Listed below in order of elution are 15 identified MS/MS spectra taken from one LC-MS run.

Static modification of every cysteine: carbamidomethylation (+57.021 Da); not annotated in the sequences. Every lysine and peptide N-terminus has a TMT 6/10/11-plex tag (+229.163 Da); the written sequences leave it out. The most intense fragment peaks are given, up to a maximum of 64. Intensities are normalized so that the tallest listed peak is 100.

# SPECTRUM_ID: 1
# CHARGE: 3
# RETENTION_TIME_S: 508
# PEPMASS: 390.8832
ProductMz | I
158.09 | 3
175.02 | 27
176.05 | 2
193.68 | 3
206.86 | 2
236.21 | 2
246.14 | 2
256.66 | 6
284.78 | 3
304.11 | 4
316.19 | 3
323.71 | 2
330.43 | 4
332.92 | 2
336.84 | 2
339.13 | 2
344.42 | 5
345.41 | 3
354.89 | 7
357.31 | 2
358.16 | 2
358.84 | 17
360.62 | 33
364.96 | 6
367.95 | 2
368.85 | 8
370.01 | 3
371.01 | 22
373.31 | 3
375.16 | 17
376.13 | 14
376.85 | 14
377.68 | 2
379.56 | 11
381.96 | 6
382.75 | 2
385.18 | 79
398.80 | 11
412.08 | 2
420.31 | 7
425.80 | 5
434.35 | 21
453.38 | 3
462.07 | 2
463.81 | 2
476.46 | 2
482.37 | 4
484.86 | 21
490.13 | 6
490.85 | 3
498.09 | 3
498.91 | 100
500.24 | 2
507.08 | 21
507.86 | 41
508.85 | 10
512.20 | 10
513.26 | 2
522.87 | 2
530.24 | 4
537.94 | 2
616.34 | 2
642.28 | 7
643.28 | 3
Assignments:
175.02 → y(1) +R
304.11 → y(2) +E
375.16 → y(3) +A
512.20 → y(4) +H
398.80 → b(4)++
434.35 → b(5)++ +A
498.91 → b(6)++ +E
385.18 → precursor-H2O+++
513.26 → y(4) isotope
Possible peptides:
* RLCHAER 99%
Mods: only the fixed ones | Formula: C45[13C]4H84N17[15N]O13S | Bond coverage: 4 of 6 | Stretches of unproven order: R1-C3

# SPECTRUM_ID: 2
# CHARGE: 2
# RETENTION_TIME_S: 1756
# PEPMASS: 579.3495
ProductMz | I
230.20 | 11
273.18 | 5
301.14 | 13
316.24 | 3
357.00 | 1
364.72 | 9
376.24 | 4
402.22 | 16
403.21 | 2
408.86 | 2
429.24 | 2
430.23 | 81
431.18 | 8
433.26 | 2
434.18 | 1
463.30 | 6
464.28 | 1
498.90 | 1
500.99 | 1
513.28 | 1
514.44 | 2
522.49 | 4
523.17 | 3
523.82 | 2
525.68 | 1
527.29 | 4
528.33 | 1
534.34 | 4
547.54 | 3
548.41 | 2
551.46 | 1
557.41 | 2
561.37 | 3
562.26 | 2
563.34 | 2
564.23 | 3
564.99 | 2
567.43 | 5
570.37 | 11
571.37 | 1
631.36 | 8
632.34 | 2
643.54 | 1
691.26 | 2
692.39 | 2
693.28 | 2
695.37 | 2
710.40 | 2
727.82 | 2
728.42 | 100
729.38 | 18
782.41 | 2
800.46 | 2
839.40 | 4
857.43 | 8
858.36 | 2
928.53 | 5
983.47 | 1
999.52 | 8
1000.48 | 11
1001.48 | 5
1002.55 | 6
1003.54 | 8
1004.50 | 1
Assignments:
376.24 → y(1) +K
463.30 → y(2) +S
534.34 → y(3) +A
631.36 → y(4) +P
316.24 → y(4)++
728.42 → y(5) +P
364.72 → y(5)++
857.43 → y(6) +E
301.14 → b(1) +A
430.23 → b(2) +E
527.29 → b(3) +P
695.37 → b(5) +PA
782.41 → b(6) +S
710.40 → y(5)-H2O
839.40 → y(6)-H2O
273.18 → a(1)
402.22 → a(2)
570.37 → precursor-H2O++
431.18 → b(2) isotope
464.28 → y(2) isotope
528.33 → b(3) isotope
632.34 → y(4) isotope
729.38 → y(5) isotope
858.36 → y(6) isotope
Possible peptides:
* AEPPASK 99%
Mods: only the fixed ones | Formula: C46[13C]8H90N10[15N]2O15 | Bond coverage: 6 of 6 | Stretches of unproven order: none

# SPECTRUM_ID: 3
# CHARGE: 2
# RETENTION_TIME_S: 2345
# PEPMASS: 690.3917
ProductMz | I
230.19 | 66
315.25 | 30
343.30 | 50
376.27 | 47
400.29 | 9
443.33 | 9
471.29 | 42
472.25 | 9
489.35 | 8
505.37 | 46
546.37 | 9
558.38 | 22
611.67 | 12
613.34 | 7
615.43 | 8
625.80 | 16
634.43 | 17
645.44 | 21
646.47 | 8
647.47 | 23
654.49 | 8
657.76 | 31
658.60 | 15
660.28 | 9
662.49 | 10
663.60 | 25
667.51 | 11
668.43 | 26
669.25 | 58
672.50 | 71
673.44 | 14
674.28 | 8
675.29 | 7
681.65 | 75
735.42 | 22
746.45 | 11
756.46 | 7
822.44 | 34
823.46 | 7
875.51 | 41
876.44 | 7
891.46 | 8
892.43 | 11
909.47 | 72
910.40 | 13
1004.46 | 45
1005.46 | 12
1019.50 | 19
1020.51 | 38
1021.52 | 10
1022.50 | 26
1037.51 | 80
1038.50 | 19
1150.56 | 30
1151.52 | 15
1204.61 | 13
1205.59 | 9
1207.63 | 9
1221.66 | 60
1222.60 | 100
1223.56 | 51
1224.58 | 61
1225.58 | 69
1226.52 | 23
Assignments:
376.27 → y(1) +K
505.37 → y(2) +E
634.43 → y(3) +E
735.42 → y(4) +T
822.44 → y(5) +S
909.47 → y(6) +S
1037.51 → y(7) +Q
343.30 → b(1) +I
471.29 → b(2) +Q
558.38 → b(3) +S
645.44 → b(4) +S
746.45 → b(5) +T
875.51 → b(6) +E
1004.46 → b(7) +E
891.46 → y(6)-H2O
892.43 → y(6)-NH3
1019.50 → y(7)-H2O
315.25 → a(1)
443.33 → a(2)
681.65 → precursor-H2O++
472.25 → b(2) isotope
646.47 → b(4) isotope
823.46 → y(5) isotope
876.44 → b(6) isotope
910.40 → y(6) isotope
1005.46 → b(7) isotope
1038.50 → y(7) isotope
Possible peptides:
* IQSSTEEK 99%
Mods: only the fixed ones | Formula: C53[13C]8H104N12[15N]2O21 | Bond coverage: 7 of 7 | Stretches of unproven order: none

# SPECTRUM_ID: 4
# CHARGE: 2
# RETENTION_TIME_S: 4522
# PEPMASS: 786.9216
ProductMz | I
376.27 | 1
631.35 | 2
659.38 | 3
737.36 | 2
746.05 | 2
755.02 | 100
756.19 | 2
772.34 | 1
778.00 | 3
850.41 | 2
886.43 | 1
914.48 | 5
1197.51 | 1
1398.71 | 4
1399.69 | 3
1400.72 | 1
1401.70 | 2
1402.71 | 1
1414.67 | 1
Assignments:
376.27 → y(1) +K
737.36 → b(4)
850.41 → b(5) +I
1197.51 → b(8) +M[Oxidation]AE
778.00 → precursor-H2O++
Possible peptides:
* SQYEIM[Oxidation]AEK 90%
Mods: oxidation on M6 | Formula: C63[13C]8H115N13[15N]2O22S | Bond coverage: 3 of 8 | Stretches of unproven order: S1-E4, M6-E8

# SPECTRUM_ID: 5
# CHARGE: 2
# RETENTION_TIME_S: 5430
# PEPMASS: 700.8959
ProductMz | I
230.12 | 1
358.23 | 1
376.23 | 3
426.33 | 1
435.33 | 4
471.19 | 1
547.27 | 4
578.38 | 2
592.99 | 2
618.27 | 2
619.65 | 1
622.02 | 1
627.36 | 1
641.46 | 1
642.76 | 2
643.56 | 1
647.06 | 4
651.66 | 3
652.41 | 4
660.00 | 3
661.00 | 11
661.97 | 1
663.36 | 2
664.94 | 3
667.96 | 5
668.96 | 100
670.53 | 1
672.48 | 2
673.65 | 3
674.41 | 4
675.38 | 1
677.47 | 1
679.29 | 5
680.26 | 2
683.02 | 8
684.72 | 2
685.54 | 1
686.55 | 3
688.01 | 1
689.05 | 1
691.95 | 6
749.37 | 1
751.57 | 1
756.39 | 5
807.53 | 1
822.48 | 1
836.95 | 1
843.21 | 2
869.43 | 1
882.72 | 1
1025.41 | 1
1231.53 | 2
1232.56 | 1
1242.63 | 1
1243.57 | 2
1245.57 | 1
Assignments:
376.23 → y(1) +K
652.41 → y(3) +FE
691.95 → precursor-H2O++
Possible peptides:
* TM[Oxidation]TAVFEK 90%
Mods: oxidation on M2 | Formula: C57[13C]8H107N11[15N]2O18S | Bond coverage: 2 of 7 | Stretches of unproven order: T1-V5, F6-E7

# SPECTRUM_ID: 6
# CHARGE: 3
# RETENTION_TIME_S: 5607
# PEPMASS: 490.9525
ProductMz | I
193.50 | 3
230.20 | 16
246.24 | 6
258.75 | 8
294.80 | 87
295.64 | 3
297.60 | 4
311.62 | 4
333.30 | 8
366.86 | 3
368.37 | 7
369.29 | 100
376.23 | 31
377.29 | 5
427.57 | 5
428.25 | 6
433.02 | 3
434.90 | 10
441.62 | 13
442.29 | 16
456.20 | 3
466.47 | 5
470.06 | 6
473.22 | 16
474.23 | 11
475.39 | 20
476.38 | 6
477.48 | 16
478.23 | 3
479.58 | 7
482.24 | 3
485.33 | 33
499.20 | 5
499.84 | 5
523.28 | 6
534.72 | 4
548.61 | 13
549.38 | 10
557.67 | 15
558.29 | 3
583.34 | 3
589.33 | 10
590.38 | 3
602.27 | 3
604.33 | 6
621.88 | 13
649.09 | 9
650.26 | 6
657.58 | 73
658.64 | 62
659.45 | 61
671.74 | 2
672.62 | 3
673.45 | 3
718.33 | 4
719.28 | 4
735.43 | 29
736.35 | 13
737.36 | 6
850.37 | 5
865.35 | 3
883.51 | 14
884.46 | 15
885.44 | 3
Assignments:
376.23 → y(1) +K
589.33 → y(3) +VN
883.51 → y(5) +FF
499.84 → y(6)++ +D
473.22 → b(2) +RS
294.80 → b(3)++ +D
735.43 → b(4) +F
441.62 → b(5)++ +F
548.61 → b(7)++ +VN
456.20 → b(2)-NH3
377.29 → y(1) isotope
590.38 → y(3) isotope
Possible peptides:
* RSDFFVNK 85%
Mods: only the fixed ones | Formula: C62[13C]8H109N15[15N]2O17 | Bond coverage: 5 of 7 | Stretches of unproven order: R1-S2, V6-N7

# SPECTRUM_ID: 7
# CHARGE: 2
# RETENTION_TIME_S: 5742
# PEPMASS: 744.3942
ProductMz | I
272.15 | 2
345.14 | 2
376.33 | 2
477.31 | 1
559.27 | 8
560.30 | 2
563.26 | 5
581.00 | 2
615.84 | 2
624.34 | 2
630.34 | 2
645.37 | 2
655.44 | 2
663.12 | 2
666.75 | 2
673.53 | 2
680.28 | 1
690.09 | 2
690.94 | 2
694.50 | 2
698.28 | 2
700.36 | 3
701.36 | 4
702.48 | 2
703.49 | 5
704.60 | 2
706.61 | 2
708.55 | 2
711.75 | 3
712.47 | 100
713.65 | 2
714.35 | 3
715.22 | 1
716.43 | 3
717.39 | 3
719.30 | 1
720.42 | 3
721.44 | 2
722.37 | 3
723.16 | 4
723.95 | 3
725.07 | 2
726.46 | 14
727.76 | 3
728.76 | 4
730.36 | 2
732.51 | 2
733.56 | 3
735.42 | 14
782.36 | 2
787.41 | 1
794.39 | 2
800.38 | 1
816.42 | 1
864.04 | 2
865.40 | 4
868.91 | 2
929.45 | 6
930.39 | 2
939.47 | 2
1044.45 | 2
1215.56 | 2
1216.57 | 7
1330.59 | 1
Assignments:
929.45 → y(6)
559.27 → b(3) +DVD
701.36 → b(5) +AA
735.42 → precursor-H2O++
560.30 → b(3) isotope
930.39 → y(6) isotope
Possible peptides:
* DVDAAYM[Oxidation]TK 90%
Mods: oxidation on M7 | Formula: C59[13C]8H108N12[15N]2O21S | Bond coverage: 2 of 8 | Stretches of unproven order: D1-D3, Y6-K9

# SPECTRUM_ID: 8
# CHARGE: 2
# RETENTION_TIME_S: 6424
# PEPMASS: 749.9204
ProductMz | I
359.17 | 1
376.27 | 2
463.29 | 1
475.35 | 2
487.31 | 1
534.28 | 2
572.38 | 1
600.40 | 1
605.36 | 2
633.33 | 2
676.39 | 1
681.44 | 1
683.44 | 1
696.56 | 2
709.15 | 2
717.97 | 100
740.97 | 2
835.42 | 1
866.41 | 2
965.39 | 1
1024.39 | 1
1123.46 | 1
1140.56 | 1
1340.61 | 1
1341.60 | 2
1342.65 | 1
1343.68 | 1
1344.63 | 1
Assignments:
376.27 → y(1) +K
463.29 → y(2) +S
534.28 → y(3) +A
487.31 → b(2) +EQ
572.38 → a(3)
740.97 → precursor-H2O++
Possible peptides:
* EQIM[Oxidation]AFASK 90%
Mods: oxidation on M4 | Formula: C61[13C]8H113N13[15N]2O19S | Bond coverage: 4 of 8 | Stretches of unproven order: E1-Q2, I3-F6

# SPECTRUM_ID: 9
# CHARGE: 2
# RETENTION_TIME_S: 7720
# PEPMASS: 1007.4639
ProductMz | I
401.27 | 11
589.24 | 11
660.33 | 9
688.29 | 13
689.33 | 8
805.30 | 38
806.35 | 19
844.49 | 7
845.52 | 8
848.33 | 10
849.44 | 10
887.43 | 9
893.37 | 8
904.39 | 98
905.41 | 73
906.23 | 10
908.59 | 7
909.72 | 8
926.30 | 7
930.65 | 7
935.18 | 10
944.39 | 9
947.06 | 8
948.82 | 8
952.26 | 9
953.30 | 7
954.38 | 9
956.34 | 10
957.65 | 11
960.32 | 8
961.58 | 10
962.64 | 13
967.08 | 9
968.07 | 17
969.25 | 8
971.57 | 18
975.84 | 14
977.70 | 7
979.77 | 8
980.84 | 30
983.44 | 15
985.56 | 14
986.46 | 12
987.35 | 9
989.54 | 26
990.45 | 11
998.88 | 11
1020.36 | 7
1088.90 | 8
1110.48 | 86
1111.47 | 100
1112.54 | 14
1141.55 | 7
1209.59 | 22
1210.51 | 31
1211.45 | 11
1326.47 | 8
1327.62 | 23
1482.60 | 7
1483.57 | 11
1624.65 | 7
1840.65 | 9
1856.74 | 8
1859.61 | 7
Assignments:
805.30 → y(7)
904.39 → y(8) +V
1326.47 → y(11) +CFD
1482.60 → y(13) +GV
401.27 → b(2) +GN
589.24 → b(4) +MG
688.29 → b(5) +V
848.33 → b(6) +C
1110.48 → b(8) +FD
1209.59 → b(9) +V
887.43 → y(8)-NH3
660.33 → a(5)
806.35 → y(7) isotope
Possible peptides:
* GNMGVCFDVPTSESER 90%
Mods: only the fixed ones | Formula: C80[13C]4H133N22[15N]O30S2 | Bond coverage: 7 of 15 | Stretches of unproven order: G1-N2, F7-D8, P10-R16

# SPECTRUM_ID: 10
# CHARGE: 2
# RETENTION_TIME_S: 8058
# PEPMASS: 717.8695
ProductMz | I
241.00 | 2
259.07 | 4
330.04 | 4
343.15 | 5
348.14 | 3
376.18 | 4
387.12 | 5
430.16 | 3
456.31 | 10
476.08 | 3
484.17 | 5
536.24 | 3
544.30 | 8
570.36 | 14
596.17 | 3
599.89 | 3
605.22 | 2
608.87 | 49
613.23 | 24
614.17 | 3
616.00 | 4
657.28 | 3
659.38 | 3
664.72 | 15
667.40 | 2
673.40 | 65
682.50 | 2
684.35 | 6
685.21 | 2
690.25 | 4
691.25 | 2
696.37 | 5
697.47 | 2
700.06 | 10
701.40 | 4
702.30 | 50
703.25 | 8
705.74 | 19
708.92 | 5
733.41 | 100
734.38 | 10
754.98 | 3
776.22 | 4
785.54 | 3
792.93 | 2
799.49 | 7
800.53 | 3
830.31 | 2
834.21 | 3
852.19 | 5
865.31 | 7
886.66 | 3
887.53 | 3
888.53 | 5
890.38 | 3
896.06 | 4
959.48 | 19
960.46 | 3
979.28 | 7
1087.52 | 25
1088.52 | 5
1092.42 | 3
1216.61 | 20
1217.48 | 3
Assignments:
348.14 → y(3) +EEA
476.08 → y(4) +Q
605.22 → y(5) +E
702.30 → y(6) +P
865.31 → y(7) +Y
979.28 → y(8) +N
1092.42 → y(9) +L
343.15 → b(1) +I
456.31 → b(2) +L
570.36 → b(3) +N
733.41 → b(4) +Y
959.48 → b(6) +PE
1087.52 → b(7) +Q
1216.61 → b(8) +E
330.04 → y(3)-H2O
684.35 → y(6)-H2O
708.92 → precursor-H2O++
703.25 → y(6) isotope
734.38 → b(4) isotope
960.46 → b(6) isotope
1088.52 → b(7) isotope
1217.48 → b(8) isotope
Possible peptides:
* ILNYPEQEEA 99%
Mods: only the fixed ones | Formula: C61[13C]4H100N13[15N]O22 | Bond coverage: 8 of 9 | Stretches of unproven order: E9-A10

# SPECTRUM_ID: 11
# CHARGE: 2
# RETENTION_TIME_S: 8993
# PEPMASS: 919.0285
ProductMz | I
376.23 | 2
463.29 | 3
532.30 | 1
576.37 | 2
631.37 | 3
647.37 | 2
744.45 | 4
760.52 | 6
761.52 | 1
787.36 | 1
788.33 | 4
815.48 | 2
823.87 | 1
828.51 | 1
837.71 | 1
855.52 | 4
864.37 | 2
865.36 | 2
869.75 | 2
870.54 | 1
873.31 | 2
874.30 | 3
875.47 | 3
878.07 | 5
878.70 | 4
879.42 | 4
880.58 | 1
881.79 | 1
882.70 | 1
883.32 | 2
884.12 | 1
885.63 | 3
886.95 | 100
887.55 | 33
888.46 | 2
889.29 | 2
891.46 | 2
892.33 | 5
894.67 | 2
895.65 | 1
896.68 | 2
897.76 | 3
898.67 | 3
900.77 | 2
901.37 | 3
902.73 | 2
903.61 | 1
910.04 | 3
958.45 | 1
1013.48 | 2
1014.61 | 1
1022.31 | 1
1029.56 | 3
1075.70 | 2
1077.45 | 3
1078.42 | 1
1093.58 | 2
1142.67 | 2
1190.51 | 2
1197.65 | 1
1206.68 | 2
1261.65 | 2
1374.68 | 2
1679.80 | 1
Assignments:
376.23 → y(1) +K
463.29 → y(2) +S
576.37 → y(3) +I
760.52 → y(5) +LA
875.47 → y(6) +D
1093.58 → y(8) +AM[Oxidation]
1206.68 → y(9) +I
631.37 → b(4)
744.45 → b(5) +I
815.48 → b(6) +A
1077.45 → b(8) +M[Oxidation]D
1190.51 → b(9) +L
1261.65 → b(10) +A
1374.68 → b(11) +I
910.04 → precursor-H2O++
761.52 → y(5) isotope
1078.42 → b(8) isotope
Possible peptides:
* TNSVIAM[Oxidation]DLAISK 90%
Mods: oxidation on M7 | Formula: C74[13C]8H143N17[15N]2O25S | Bond coverage: 9 of 12 | Stretches of unproven order: T1-V4

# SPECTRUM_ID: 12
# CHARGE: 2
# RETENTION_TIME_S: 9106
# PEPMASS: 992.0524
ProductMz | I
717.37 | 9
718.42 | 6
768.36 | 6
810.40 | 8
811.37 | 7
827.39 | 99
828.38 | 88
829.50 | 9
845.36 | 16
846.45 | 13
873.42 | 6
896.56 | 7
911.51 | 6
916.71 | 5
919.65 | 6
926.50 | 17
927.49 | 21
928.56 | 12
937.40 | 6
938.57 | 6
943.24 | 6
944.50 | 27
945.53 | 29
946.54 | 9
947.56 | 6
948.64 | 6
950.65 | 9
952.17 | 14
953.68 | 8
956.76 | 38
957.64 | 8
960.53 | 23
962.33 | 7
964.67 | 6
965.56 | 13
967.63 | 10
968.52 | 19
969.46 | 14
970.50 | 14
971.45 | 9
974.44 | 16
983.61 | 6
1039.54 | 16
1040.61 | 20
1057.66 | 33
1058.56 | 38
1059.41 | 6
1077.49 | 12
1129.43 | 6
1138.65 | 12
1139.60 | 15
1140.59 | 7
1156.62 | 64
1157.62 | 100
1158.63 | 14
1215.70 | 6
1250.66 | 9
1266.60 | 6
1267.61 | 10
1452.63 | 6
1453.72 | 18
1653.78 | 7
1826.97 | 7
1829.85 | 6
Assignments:
827.39 → y(7)
1039.54 → y(9) +IV
1138.65 → y(10) +V
1266.60 → y(11) +Q
1452.63 → y(13) +GE
717.37 → b(5)
845.36 → b(6) +Q
944.50 → b(7) +V
1057.66 → b(8) +I
1156.62 → b(9) +V
810.40 → y(7)-NH3
927.49 → b(7)-NH3
1040.61 → b(8)-NH3
1139.60 → b(9)-NH3
926.50 → y(8) or b(7)-H2O
928.56 → b(7)-NH3 isotope
1140.59 → b(9)-NH3 isotope
Possible peptides:
* TSLGEQVIVPPSELER 90%
Mods: only the fixed ones | Formula: C84[13C]4H148N21[15N]O29 | Bond coverage: 6 of 15 | Stretches of unproven order: T1-L3, G4-E5, P10-R16

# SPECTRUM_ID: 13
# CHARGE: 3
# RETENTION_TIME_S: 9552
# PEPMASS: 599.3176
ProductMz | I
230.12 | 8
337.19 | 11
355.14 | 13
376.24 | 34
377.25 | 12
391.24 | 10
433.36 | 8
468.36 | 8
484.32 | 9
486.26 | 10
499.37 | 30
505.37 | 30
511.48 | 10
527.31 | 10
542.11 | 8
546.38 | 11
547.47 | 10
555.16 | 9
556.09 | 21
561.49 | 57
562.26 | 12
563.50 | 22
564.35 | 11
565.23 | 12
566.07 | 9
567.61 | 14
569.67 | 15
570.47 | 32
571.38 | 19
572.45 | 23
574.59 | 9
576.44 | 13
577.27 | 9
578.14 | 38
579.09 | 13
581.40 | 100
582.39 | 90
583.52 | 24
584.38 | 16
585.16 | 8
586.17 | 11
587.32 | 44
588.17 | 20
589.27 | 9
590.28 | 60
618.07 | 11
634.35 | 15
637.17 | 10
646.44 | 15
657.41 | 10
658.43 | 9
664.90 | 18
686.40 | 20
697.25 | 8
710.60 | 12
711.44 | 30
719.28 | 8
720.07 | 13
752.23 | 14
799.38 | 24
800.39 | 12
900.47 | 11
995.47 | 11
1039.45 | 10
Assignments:
376.24 → y(1) +K
505.37 → y(2) +E
634.35 → y(3) +E
499.37 → y(6)++ +TDM[Oxidation]
686.40 → b(4)
799.38 → b(5) +L
900.47 → b(6) +T
646.44 → b(9)++ +DM[Oxidation]E
391.24 → y(4)++ or b(5)-H2O++
377.25 → y(1) isotope
800.39 → b(5) isotope
Possible peptides:
* LDDILTDM[Oxidation]EEK 90%
Mods: oxidation on M8 | Formula: C71[13C]8H132N14[15N]2O28S | Bond coverage: 6 of 10 | Stretches of unproven order: L1-I4, D7-M8

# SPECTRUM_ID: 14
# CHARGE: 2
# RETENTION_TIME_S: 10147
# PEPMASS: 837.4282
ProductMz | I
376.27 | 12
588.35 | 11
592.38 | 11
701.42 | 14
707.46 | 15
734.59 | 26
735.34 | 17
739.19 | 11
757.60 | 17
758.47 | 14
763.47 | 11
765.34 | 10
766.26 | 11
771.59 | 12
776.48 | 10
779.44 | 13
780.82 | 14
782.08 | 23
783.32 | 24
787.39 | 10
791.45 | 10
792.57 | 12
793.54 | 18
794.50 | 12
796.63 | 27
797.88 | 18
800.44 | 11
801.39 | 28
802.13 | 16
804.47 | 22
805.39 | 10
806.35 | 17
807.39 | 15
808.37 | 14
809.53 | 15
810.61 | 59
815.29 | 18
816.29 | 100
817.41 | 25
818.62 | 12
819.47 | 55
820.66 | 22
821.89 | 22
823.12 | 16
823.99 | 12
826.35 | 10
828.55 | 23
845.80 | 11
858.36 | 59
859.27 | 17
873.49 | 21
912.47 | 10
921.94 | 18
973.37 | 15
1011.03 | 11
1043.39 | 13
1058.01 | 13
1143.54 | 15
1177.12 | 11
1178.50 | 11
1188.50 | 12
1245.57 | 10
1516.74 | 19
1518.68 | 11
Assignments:
801.39 → y(6)
858.36 → y(7) +G
973.37 → y(8) +D
1143.54 → y(10) +GI
588.35 → b(4)
701.42 → b(5) +I
816.29 → b(6) +D
873.49 → b(7) +G
783.32 → y(6)-H2O
828.55 → precursor-H2O++
817.41 → b(6) isotope
859.27 → y(7) isotope
Possible peptides:
* GMLGIDGFTNYTR 90%
Mods: only the fixed ones | Formula: C71[13C]4H117N18[15N]O22S | Bond coverage: 5 of 12 | Stretches of unproven order: G1-L3, F8-R13

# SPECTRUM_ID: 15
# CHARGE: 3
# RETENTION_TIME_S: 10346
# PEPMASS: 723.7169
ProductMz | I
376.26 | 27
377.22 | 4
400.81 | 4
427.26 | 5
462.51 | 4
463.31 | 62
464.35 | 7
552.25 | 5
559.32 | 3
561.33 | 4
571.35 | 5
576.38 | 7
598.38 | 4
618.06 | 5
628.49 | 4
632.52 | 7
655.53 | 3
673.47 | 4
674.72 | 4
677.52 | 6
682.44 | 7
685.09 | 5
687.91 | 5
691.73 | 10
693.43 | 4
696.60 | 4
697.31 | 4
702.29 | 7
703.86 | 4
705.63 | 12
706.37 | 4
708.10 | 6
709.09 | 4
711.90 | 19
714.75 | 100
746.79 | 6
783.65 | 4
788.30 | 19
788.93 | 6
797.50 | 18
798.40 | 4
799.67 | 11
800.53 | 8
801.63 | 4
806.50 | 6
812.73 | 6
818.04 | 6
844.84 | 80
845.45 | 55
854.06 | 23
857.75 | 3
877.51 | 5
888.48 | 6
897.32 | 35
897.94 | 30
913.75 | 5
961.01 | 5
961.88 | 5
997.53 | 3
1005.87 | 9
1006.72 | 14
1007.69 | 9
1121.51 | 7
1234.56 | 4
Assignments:
376.26 → y(1) +K
463.31 → y(2) +S
576.38 → y(3) +I
677.52 → y(4) +T
806.50 → y(5) +E
1121.51 → b(8)
561.33 → b(8)++
1234.56 → b(9) +L
682.44 → b(10)++ +E
797.50 → b(12)++ +ET
854.06 → b(13)++ +I
897.32 → b(14)++ +S
844.84 → b(13)-H2O++
788.30 → b(12)-H2O++ or y(5)-H2O
377.22 → y(1) isotope
464.35 → y(2) isotope
Possible peptides:
* NLSEEM[Oxidation]TALEETISK 99%
Mods: oxidation on M6 | Formula: C86[13C]8H159N19[15N]2O34S | Bond coverage: 7 of 14 | Stretches of unproven order: N1-A8

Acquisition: The sample originates from Mus musculus. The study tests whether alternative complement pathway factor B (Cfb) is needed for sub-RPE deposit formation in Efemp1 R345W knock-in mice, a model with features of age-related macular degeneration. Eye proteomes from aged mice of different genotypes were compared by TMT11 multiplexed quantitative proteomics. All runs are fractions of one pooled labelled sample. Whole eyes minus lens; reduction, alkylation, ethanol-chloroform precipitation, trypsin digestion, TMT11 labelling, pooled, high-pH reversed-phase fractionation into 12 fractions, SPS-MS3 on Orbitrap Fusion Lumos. Cleavage enzyme: trypsin. Instrument and fragmentation method: Orbitrap Fusion Lumos, CID. Low-resolution MS/MS; allow 0.5 m/z on fragment masses.